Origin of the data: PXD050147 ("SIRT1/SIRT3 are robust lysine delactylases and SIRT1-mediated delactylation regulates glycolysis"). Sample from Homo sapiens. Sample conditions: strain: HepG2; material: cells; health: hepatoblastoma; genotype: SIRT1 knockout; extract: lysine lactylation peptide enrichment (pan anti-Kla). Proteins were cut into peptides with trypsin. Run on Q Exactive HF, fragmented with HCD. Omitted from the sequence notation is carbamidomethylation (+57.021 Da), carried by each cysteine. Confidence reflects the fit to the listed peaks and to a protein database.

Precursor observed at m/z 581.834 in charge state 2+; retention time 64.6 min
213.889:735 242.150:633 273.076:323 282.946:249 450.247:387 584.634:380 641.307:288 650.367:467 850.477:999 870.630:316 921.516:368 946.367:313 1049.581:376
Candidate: LGAASLK[+72.0211]FGAR
Reliability: 90%
Mods: lactylation on K7
Molecular formula: C52H87N15O15
Calculated monoisotopic mass: 1161.6506 Da
Explained intensity: 55%
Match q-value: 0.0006
Protein: Pre-mRNA-splicing factor ATP-dependent RNA helicase DHX16 (DHX16, O60231)
Taxon: Homo sapiens
Neutral mass: 1161.653 Da
Order not shown by the fragments: G2-A3, S5-L6, F8-R11
Fragment ions: 242.150 b3+, 450.247 y4+, 650.367 y5+, 850.477 y7+, 921.516 y8+, 1049.581 y10+